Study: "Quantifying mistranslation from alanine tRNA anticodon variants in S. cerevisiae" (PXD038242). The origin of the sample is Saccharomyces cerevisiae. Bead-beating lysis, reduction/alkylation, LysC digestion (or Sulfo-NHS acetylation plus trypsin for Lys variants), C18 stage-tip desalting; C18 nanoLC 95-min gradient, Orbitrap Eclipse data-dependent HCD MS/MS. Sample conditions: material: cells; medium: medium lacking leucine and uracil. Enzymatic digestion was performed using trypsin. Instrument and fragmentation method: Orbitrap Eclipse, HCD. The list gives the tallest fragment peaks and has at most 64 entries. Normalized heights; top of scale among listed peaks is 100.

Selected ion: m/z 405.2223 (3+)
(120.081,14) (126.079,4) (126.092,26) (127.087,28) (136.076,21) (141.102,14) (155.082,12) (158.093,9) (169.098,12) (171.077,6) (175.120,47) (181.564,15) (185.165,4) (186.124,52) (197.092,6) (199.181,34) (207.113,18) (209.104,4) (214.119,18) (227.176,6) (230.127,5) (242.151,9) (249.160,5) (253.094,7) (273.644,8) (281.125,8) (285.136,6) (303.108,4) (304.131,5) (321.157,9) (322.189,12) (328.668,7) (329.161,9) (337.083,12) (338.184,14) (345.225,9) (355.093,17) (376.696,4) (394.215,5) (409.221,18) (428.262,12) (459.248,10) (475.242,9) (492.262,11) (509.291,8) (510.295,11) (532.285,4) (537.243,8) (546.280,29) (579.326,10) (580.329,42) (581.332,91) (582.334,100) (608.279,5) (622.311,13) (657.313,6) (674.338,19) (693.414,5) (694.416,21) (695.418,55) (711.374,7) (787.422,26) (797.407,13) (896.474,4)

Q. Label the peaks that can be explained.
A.
| m/z | ion |
|---|---|
| 175.120 | y1 +R |
| 338.184 | y2 +Y |
| 409.221 | y3 +A |
| 546.280 | y4 +H |
| 273.644 | y4^2 |
| 674.338 | y5 +Q |
| 787.422 | y6 +L |
| 394.215 | y6^2 |
| 214.119 | b2 +NV |
| 158.093 | y1-NH3 |
| 321.157 | y2-NH3 |
| 657.313 | y5-NH3 |
| 329.161 | y5-NH3^2 |
| 492.262 | y8-NH3^2 |
| 197.092 | b2-NH3 |
| 186.124 | a2 |
| 136.076 | immonium Y |

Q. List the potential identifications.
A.
#1 NVNVLQHAYR, high, 99%

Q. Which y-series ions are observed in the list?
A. y1, y2, y3, y4, y5 and y6.

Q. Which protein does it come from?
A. Exocyst complex component SEC8 (SEC8, P32855), residues 937 to 946.

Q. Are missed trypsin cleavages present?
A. Missed cleavages: none.

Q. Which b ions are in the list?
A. b2.